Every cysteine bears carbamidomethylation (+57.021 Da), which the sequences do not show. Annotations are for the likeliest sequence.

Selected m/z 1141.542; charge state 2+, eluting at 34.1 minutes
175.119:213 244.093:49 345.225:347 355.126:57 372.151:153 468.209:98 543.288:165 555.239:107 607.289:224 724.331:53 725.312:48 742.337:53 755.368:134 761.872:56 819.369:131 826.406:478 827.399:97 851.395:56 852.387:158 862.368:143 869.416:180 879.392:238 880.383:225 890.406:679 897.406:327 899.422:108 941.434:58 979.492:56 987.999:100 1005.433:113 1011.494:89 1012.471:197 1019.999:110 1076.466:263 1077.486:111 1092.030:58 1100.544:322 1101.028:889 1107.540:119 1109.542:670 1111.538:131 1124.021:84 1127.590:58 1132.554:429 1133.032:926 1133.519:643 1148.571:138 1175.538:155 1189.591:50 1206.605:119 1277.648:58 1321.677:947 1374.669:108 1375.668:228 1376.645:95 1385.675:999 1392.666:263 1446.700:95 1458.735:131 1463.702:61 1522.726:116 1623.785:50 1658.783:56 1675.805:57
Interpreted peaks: 175.119 -> y1+; 244.093 -> b2+; 345.225 -> y3+; 355.126 -> b3-NH3+; 372.151 -> b3+; 468.209 -> b4-NH3+; 543.288 -> y5-CH4SO+; 555.239 -> b5-NH3+; 607.289 -> y5+; 742.337 -> b7-H2O+; 755.368 -> y7-CH4SO+; 761.872 -> y14++; 819.369 -> y7+; 826.406 -> y8-CH4SO+; 869.416 -> a8+; 879.392 -> b8-H2O+; 880.383 -> b8-NH3+; 890.406 -> y8+; 897.406 -> b8+; 899.422 -> y17++; 941.434 -> y9-CH4SO+; 987.999 -> y19-CH4SO++; 1005.433 -> y9+; 1011.494 -> y19-NH3++; 1012.471 -> y10-CH4SO+; 1019.999 -> y19++; 1076.466 -> y10+; 1107.540 -> b10+; 1109.542 -> p-CH4SO++; 1111.538 -> y11-CH4SO+; 1133.032 -> p-NH3++; 1175.538 -> y11+; 1189.591 -> b11-NH3+; 1206.605 -> b11+; 1277.648 -> b12+; 1321.677 -> y13-CH4SO+; 1374.669 -> b13-H2O+; 1375.668 -> b13-NH3+; 1385.675 -> y13+; 1392.666 -> b13+; 1446.700 -> b14-NH3+; 1458.735 -> y14-CH4SO+; 1463.702 -> b14+; 1522.726 -> y14+; 1623.785 -> y15+; 1658.783 -> b16-NH3+; 1675.805 -> b16+
Putative peptide: QDQLSSTHPIVADAPDM[Oxidation]DAVR - near certain, 99%
PTMs: oxidation on M17
Molecular formula: C94H152N28O36S
Share of listed intensity explained: 75%
Protein's organism: Frankia alni
Residues the ladder does not order: Q1-D2, P9-I10, P15-D16, M17-D18, A19-V20

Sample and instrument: The biological material was derived from Frankia alni ACN14a. Sample details: strain: ACN14a. Proteins were subjected to digestion with trypsin. These spectra were measured on Q Exactive.